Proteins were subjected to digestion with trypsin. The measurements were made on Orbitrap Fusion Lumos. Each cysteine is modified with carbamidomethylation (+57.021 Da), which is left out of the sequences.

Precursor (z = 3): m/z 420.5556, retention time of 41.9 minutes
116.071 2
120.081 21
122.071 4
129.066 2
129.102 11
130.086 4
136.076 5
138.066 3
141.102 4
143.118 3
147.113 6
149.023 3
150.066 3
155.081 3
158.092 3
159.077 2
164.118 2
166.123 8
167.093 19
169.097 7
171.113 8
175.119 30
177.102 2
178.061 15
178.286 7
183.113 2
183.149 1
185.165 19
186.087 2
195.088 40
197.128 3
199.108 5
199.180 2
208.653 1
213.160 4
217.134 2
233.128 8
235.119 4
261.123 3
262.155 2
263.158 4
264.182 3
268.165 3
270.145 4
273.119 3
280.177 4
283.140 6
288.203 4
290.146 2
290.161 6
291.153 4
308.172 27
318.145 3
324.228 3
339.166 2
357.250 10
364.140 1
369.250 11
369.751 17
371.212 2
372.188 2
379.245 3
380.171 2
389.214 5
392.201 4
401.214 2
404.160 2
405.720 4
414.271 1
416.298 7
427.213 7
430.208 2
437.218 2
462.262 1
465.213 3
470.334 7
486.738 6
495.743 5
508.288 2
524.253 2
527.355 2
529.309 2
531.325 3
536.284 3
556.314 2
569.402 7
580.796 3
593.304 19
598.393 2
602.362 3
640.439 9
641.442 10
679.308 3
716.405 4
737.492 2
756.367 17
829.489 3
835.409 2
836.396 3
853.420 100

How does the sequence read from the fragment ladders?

Precursor at m/z 420.5556 and 3+, hence neutral mass 1258.645 Da.

y series read C-terminus first; origin at water plus a proton (19.018):
y1 175.119: +156.101 = R
y2 290.146: +115.027 = D
y3 389.214: +99.068 = V
y4 536.284: +147.070 = F
y5 593.304: +57.020 = G
y6 756.367: +163.063 = Y
y7 853.420: +97.053 = P
Beyond the last y ion, up to the whole peptide (MH+): 406.23 = a stretch of undetermined residues

Sequence with mass gaps: (406.23 Da)PYGFVDR.

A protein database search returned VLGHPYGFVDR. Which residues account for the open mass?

The gap of 406.23 is VLGH, calculated 406.233.
The whole peptide comes to 1258.646 Da, against 1258.645 measured.

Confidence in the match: 0.99
Ions assigned: F immonium 120.081, Y immonium 136.076, y1-NH3 158.092, y1 175.119, a2 185.165, b2 213.160, y2-NH3 273.119, y2 290.146, internal LGH 308.172, internal PYG 318.145, y3-NH3 372.188, y3 389.214, y7 2+ 427.213, internal PYGF 465.213, y8-H2O 2+ 486.738, y8 2+ 495.743, y9 2+ 524.253, y4 536.284, y10 2+ 580.796, y5 593.304, internal PYGFVD 679.308, y6 756.367, y7-H2O 835.409, y7-NH3 836.396, y7 853.420